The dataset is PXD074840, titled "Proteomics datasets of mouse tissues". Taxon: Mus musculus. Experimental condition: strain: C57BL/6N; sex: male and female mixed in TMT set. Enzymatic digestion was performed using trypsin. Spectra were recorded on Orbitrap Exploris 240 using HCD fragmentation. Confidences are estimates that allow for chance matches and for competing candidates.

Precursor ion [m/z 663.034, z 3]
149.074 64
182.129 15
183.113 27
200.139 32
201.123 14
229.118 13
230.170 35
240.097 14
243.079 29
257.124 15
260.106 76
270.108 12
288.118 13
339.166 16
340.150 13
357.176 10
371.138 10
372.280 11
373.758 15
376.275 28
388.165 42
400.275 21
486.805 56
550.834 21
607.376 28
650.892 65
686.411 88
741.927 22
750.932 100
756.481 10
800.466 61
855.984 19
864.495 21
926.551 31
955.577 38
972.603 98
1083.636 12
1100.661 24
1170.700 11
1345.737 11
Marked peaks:
376.275 y1
373.758 y4++
972.603 y6
486.805 y6++
1100.661 y7
550.834 y7++
607.376 y8++
650.892 y9++
686.411 y10++
750.932 y11++
800.466 y12++
864.495 y13++
260.106 b2
388.165 b3
955.577 y6-NH3
1083.636 y7-NH3
741.927 y11-H2O++
855.984 y13-NH3++
243.079 b2-NH3
371.138 b3-NH3
183.113 internal SL-H2O
201.123 internal SL
229.118 internal VE
257.124 internal QQ
270.108 internal EAS-H2O
288.118 internal EAS
339.166 internal QVE-H2O
357.176 internal QVE
230.170 cleaved tag
Leading candidate: MQQVEASLQPETLRK[TMT6plex]
P(correct): 99%
PTMs: a TMT 6/10/11-plex tag on K15
Share of listed intensity explained: 81%
Cleavages seen: 10 of 14
Measured neutral mass: 1986.080 Da